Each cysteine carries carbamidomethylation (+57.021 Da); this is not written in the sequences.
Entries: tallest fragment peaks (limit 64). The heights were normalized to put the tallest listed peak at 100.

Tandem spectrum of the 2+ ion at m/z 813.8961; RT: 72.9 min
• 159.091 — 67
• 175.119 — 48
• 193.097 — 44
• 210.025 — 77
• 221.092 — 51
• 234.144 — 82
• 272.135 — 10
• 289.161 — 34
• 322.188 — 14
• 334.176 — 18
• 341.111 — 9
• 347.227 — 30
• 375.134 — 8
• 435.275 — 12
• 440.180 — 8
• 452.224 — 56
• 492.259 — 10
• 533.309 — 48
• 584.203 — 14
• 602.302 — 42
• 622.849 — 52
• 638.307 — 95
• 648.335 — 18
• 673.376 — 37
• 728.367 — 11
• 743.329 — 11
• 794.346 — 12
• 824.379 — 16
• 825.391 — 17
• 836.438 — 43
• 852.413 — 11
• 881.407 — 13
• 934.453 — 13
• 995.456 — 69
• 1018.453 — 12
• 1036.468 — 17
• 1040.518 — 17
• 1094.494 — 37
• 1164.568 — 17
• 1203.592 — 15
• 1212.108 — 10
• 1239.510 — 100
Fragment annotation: {"234.14": "y2 +SK", "347.23": "y3 +L", "533.31": "y4 +W", "648.34": "y5 +D", "1036.47": "y8 +ECV", "1164.57": "y9 +K", "221.09": "b2 +GY", "334.18": "b3 +L", "1018.45": "y8-H2O", "638.31": "y10-H2O++", "193.10": "a2", "375.13": "int. CVD", "159.09": "immonium W"}
Candidate peptides:
1) GYLEKECVDWLSK (prob. 99%)
Modified residues: only the fixed ones
Chemical formula: C73H111N17O23S
Precursor mass error: +1.0 ppm
Backbone bonds with an ion: 8 of 12
Neutral mass: 1625.778 Da
Stretches of unproven order: G1-Y2, E6-V8, S12-K13

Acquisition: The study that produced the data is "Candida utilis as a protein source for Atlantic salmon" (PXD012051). Source organism: Salmo salar. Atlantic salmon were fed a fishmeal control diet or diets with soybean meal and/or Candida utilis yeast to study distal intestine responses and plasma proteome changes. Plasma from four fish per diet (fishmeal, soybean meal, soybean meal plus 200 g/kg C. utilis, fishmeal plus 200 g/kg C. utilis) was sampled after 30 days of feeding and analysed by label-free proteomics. Conditions of this sample: material: blood plasma. The proteins had been digested by trypsin. Note that the instrument was Q Exactive.